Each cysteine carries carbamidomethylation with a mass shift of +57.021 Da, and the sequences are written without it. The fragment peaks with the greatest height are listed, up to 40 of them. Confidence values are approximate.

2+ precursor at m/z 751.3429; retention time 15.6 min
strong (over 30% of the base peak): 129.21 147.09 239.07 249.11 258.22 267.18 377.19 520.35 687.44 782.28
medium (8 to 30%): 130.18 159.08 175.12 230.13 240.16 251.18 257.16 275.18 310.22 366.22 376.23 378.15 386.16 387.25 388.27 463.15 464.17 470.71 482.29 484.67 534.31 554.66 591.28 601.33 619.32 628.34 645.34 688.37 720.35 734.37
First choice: HEQSHYWASTQK
Confidence in the match: 0.99
Theoretical neutral mass: 1500.6746 Da
Precursor error: -2.2 ppm
Share of listed intensity explained: 49%
Backbone bonds with an ion: 9 of 11
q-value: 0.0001
From protein: Isoform 3 of Transcriptional repressor NF-X1 (NFX1, Q12986-3)
Protein positions: 807-818
Neutral mass: 1500.671 Da
Residues the ladder does not order: H1-E2, Q3-S4
Annotation: 147.09 -> y1+, 159.08 -> immonium W, 239.07 -> a2+, 249.11 -> b2-H2O+, 257.16 -> y2-H2O+, 267.18 -> b2+, 275.18 -> y2+, 376.23 -> y3+, 377.19 -> b3-H2O+, 463.15 -> y4+, 464.17 -> b4-H2O+, 482.29 -> b4+, 520.35 -> b8++, 534.31 -> y5+, 591.28 -> a5+, 601.33 -> b5-H2O+, 619.32 -> b5+, 720.35 -> y6+, 782.28 -> b6+

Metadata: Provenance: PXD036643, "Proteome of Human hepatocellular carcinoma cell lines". The analysed material came from Homo sapiens. Experimental condition: run type: fraction series; strain: HCCLM3; material: cultured cells; health: hepatocellular carcinoma; medium: DMEM with 10% fetal bovine serum; extract: whole-cell lysate tryptic peptides, high-pH reversed-phase fractionated; fraction: 3. The protein sample was treated with trypsin for digestion. Mass spectrometer Q Exactive HF, fragmentation HCD. Expect fragment mass errors of up to 0.5 m/z.